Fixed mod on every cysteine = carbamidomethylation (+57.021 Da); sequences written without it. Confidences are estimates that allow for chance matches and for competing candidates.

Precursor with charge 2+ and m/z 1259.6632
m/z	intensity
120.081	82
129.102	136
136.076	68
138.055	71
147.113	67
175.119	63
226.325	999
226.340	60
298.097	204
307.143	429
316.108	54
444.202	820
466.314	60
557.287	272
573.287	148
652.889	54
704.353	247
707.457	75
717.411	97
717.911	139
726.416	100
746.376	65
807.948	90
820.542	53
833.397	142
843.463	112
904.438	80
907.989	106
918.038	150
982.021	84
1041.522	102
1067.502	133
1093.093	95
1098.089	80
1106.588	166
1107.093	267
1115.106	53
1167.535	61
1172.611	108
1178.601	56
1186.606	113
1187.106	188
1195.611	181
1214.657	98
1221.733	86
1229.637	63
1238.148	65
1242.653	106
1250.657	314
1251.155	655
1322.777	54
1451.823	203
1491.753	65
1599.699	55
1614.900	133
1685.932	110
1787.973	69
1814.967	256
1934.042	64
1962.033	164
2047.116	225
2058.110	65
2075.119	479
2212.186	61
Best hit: RPLVLQLVNSTTEYAEFLHCK 95% / PRLVLQLVNSTTEYAEFLHCK 5%
Formula: C113H180N30O33S
Mass error: +2.7 ppm
Explained intensity: 73%
Cleavages seen: 14 of 20
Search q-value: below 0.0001
From protein: Dynamin-1 (Dnm1, P21575)
Protein's organism: Rattus norvegicus
Measured neutral mass: 2517.312 Da
Residues whose order the peaks leave open: R1-V4, L5-Q6, N9-T11
Peak identities (first sequence):
  120.081 immonium F
  129.102 y1-H2O
  136.076 immonium Y
  147.113 y1
  298.097 int HC
  307.143 y2
  444.202 y3
  466.314 b4
  557.287 y4
  652.889 b12-H2O++
  704.353 y5
  707.457 b6
  717.411 b13-H2O++
  717.911 b13-H2O++ isotope
  726.416 b13++
  807.948 b14++
  820.542 b7
  833.397 y6
  843.463 b15++
  904.438 y7
  907.989 b16++
  1067.502 y8
  1098.089 b19-NH3++
  1106.588 b19++
  1107.093 b19++ isotope
  1172.611 y20-H2O++
  1186.606 b20++
  1187.106 b20++ isotope
  1221.733 b11
  1250.657 parent-H2O++
  1251.155 parent-NH3++
  1322.777 b12
  1451.823 b13
  1599.699 y13
  1614.900 b14
  1685.932 b15
  1814.967 b16
  1934.042 a17
  1962.033 b17
  2047.116 a18
  2058.110 b18-NH3
  2075.119 b18
  2212.186 b19

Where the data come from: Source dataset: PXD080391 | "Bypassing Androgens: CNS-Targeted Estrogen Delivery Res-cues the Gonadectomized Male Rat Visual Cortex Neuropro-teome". The sample under study is from Rattus norvegicus. The sample: strain: Brown Norway; material: visual cortex. Peptides were produced with trypsin as the protease. Instrument used: Orbitrap Exploris 480.